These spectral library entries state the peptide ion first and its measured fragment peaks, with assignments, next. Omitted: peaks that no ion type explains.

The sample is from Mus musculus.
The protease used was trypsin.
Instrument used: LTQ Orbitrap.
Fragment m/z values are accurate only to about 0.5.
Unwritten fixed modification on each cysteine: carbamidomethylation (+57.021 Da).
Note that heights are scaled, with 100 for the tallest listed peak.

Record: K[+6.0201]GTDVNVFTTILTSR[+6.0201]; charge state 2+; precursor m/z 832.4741
369.35 | 6 [y3]
390.26 | 5 [b4-H2O]
408.32 | 16 [b4]
482.51 | 15 [y4]
489.34 | 4 [b5-H2O]
507.41 | 11 [b5]
595.50 | 8 [y5]
621.23 | 4 [b6]
692.51 | 4 [a7]
696.69 | 13 [y6]
702.37 | 4 [b7-H2O]
703.43 | 8 [b7-NH3]
720.40 | 20 [b7]
797.61 | 35 [y7]
798.67 | 6 [y7 iso1]
823.75 | 65 [precursor-H2O^2]
867.55 | 6 [b8]
944.62 | 100 [y8]
945.62 | 27 [y8 iso1]
1043.61 | 36 [y9]
1044.72 | 9 [y9 iso1]
1069.55 | 5 [b10]
1140.75 | 4 [y10-NH3]
1157.74 | 74 [y10]
1158.80 | 28 [y10 iso1]
1164.65 | 4 [b11-H2O]
1182.61 | 8 [b11]
1256.78 | 61 [y11]
1257.86 | 18 [y11 iso1]
1295.74 | 9 [b12]
1296.84 | 3 [b12 iso1]
1371.70 | 9 [y12]
1372.78 | 3 [y12 iso1]
1454.77 | 4 [y13-H2O]
1472.75 | 11 [y13]
1512.03 | 4 [y14-H2O]
1529.84 | 27 [y14]
1530.85 | 13 [y14 iso1]
Estimated confidence: near certain

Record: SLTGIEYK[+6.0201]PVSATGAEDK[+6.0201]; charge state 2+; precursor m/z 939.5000
340.96 | 5 [b4-H2O]
454.23 | 6 [b5-H2O]
525.19 | 5 [y5]
583.09 | 10 [b6-H2O]
584.07 | 3 [b6-H2O iso1]
601.22 | 3 [b6]
626.20 | 7 [y6]
697.26 | 6 [y7]
746.22 | 12 [b7-H2O]
747.34 | 4 [b7-H2O iso1]
784.24 | 14 [y8]
788.92 | 13 [y15^2]
839.30 | 18 [y16^2]
895.84 | 4 [y17^2]
898.25 | 3 [b8]
930.34 | 13 [precursor-H2O^2]
962.32 | 9 [y10-H2O]
980.31 | 100 [y10]
981.42 | 32 [y10 iso1]
1094.42 | 6 [b10]
1095.52 | 3 [b10 iso1]
1096.47 | 4 [y11-H2O]
1114.48 | 26 [y11]
1115.58 | 9 [y11 iso1]
1252.38 | 4 [b12]
1277.49 | 23 [y12]
1278.51 | 15 [y12 iso1]
1353.64 | 3 [b13]
1388.69 | 7 [y13-H2O]
1406.44 | 24 [y13]
1407.58 | 10 [y13 iso1]
1481.66 | 3 [b15]
1610.59 | 7 [b16]
1611.68 | 6 [b16 iso1]
1725.64 | 7 [b17]
1726.62 | 6 [b17 iso1]
Estimated confidence: near certain